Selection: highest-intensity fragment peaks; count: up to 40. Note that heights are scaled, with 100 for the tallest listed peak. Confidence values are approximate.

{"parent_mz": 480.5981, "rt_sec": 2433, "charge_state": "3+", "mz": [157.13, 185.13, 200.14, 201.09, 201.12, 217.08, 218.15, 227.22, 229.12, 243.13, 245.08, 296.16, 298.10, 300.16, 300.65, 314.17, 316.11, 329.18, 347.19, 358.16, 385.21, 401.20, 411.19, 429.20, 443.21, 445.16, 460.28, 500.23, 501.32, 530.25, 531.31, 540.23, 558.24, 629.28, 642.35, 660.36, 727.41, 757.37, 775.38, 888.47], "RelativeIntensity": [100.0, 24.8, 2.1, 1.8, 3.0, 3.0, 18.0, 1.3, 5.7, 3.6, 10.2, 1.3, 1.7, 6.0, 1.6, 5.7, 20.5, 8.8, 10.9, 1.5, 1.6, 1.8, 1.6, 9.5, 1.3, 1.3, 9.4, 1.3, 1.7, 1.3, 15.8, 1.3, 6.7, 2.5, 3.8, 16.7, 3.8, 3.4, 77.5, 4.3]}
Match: IPHHIDPEVNLR (confidence 0.90)
PTMs: none
Chemical formula: C64H102N20O18
Theoretical neutral mass: 1438.7681 Da
Precursor error: +3.0 ppm
Bonds covered: 3 of 11
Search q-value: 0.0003
Assignments: y4 at 501.32 | y6 at 727.41 | b4++ at 243.13
Probable second peptide in the scan: ALDEALEAK/2 at m/z 480.26, with b2 at 185.13 | y2 at 218.15 | b3 at 300.16 | y3 at 347.19 | b4 at 429.20 | y4 at 460.28 | b5 at 500.23 | y5 at 531.31 | y6 at 660.36 | y7 at 775.38 | y8 at 888.47

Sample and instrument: The biological source of the sample is Danio rerio. Peptides were generated by digestion with trypsin. MS/MS fragmentation: HCD.